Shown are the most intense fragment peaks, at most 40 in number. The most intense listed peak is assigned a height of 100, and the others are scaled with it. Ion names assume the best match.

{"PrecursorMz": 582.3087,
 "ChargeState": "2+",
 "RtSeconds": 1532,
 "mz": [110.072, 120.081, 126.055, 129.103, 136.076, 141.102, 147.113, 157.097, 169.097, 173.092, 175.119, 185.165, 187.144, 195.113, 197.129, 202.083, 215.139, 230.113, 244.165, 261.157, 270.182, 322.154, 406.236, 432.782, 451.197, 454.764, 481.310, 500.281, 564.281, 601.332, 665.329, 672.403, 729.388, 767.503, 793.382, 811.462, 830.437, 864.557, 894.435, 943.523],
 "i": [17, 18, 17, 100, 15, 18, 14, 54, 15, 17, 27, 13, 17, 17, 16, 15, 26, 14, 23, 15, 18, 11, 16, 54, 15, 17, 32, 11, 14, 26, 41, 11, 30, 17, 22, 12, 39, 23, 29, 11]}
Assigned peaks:
175.119	y1
322.154	y2
451.197	y3
564.281	y4
665.329	y5
793.382	y6
894.435	y7
157.097	b2
270.182	b3
500.281	y4-CH4SO
601.332	y5-CH4SO
729.388	y6-CH4SO
830.437	y7-CH4SO
943.523	y8-CH4SO
129.103	a2
Peptide call: GVLTQTLEM[Oxidation]R (confidence 99%)
Formula: C48H86N14O17S
Intensity explained: 49%
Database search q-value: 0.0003
Stretches of unproven order: G1-V2

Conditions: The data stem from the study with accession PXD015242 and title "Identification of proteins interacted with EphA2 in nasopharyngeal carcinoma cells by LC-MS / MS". The material is from Homo sapiens. The sample: strain: 5-8F nasopharyngeal carcinoma cell line; material: cell lysate; health: nasopharyngeal carcinoma; extract: anti-EphA2 co-immunoprecipitate, SDS-PAGE in-gel tryptic digest. Peptides were generated by digestion with trypsin. Fragment spectra were generated by HCD and measured on Q Exactive.